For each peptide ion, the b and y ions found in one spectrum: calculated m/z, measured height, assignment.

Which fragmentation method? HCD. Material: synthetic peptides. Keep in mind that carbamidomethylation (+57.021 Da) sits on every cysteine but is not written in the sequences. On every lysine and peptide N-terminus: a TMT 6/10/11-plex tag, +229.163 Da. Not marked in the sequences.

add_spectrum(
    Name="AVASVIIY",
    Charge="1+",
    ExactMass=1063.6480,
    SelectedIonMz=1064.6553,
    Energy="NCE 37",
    moz=[301.207,400.276,471.313,558.345,657.413,770.497,883.581],
    RelativeIntensity=[42.0,36.0,45.0,100.0,58.0,29.0,4.0],
    annotation=["b1","b2","b3","b4","b5","b6","b7"]
)

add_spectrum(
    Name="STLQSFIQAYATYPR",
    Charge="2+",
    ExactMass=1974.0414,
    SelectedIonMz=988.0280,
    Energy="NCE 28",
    moz=[175.119,272.172,317.202,418.250,435.235,531.334,536.283,607.320,659.393,746.425,770.383,841.420,893.493,969.479,1006.577,1082.563,1134.636,1205.673,1229.631,1316.663,1368.736,1444.722,1540.821,1557.806],
    RelativeIntensity=[19.0,60.0,65.0,65.0,33.0,100.0,12.0,39.0,98.0,48.0,27.0,36.0,55.0,59.0,59.0,34.0,28.0,27.0,18.0,38.0,17.0,28.0,16.0,12.0],
    annotation=["y1","y2","b1","b2","y3","b3","y4","y5","b4","b5","y6","y7","b6","y8","b7","y9","b8","b9","y10","y11","b10","y12","b12","y13"]
)

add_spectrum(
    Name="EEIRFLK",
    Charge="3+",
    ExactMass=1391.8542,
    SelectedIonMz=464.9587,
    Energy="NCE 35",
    moz=[359.213,376.276,379.224,396.768,452.758,453.310,488.255,489.360,509.300,517.832,601.339,636.428],
    RelativeIntensity=[22.7,54.5,25.0,2.3,4.5,100.0,79.5,38.6,4.5,13.6,15.9,38.6],
    annotation=["b1","y1","b4²⁺","y4²⁺","b5²⁺","y5²⁺","b2","y2","b6²⁺","y6²⁺","b3","y3"]
)

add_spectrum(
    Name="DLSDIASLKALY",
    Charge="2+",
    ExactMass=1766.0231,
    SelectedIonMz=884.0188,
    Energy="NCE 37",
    moz=[345.197,458.281,545.313,660.340,701.421,723.460,736.940,773.424,793.482,836.544,844.461,923.576,931.493,994.613,1044.578,1107.698,1222.724,1309.756,1422.841],
    RelativeIntensity=[43.0,17.0,11.0,100.0,78.0,31.0,69.0,32.0,45.0,12.0,34.0,26.0,34.0,27.0,14.0,29.0,8.0,15.0,9.0],
    annotation=["b1","b2","b3","b4","b9²⁺","y4","b10²⁺","b5","b11²⁺","y5","b6","y6","b7","y7","b8","y8","y9","y10","y11"]
)

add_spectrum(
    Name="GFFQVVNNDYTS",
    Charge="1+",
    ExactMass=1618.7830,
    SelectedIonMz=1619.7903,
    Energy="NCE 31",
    moz=[287.192,434.260,581.328,709.387,808.456,907.524,1021.567,1135.610,1250.637,1413.700,1514.748],
    RelativeIntensity=[7.0,16.0,21.0,100.0,95.0,60.0,26.0,15.0,46.0,11.0,9.0],
    annotation=["b1","b2","b3","b4","b5","b6","b7","b8","b9","b10","b11"]
)

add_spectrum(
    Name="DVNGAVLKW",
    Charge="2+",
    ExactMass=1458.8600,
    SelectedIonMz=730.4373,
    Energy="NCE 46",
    moz=[345.197,444.266,558.308,562.355,615.330,675.439,686.367,774.508,785.435,845.545,898.520,902.566],
    RelativeIntensity=[100.0,22.0,24.0,19.0,49.0,11.0,68.0,3.0,23.0,2.0,7.0,3.0],
    annotation=["b1","b2","b3","y2","b4","y3","b5","y4","b6","y5","b7","y6"]
)

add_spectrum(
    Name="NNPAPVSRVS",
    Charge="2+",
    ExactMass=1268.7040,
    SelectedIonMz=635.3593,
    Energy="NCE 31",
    moz=[205.118,344.213,361.219,448.251,458.256,533.304,555.309,582.838,626.346,644.373,715.410,812.462,822.467,909.499,926.505],
    RelativeIntensity=[3.1,22.1,1.5,1.5,42.0,61.1,2.3,38.9,100.0,16.0,2.3,32.1,7.6,3.8,9.9],
    annotation=["y2","b1","y3","y4","b2","b8²⁺","b3","b9²⁺","b4","y6","y7","y8","b6","b7","y9"]
)